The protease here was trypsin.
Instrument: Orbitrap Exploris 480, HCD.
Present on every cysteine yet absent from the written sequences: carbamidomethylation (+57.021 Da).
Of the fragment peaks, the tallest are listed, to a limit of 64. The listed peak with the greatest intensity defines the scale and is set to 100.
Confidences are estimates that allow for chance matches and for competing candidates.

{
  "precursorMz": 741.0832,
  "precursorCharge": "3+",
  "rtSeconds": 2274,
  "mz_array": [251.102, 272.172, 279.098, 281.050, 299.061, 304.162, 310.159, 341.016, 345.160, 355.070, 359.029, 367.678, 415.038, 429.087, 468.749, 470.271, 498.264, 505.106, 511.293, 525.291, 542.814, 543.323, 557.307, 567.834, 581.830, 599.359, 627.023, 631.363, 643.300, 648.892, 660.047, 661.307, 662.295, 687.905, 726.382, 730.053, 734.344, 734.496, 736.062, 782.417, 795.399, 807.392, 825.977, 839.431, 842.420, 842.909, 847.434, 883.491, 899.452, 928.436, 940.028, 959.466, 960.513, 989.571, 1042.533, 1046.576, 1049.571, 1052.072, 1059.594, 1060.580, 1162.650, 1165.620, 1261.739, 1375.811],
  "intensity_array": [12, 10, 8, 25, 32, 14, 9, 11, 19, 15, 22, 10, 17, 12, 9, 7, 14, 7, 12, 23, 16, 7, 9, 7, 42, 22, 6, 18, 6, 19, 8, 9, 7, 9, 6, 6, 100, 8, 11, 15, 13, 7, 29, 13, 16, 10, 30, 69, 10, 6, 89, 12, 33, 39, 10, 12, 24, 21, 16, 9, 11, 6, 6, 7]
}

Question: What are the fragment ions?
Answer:
ion	m/z
y2+	304.162
y6+	734.344
y6++	367.678
y7+	847.434
y8+	960.513
y9+	1059.594
b4+	470.271
b5+	557.307
b7+	782.417
b8+	839.431
b9++	468.749
b10+	1049.571
b10++	525.291
b11+	1162.650
b11++	581.830
b12+	1261.739
b12++	631.363
b13++	687.905

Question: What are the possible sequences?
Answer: ARELSPQGPIIVLLPFADER
Probability: 0.99
Next best: none in contention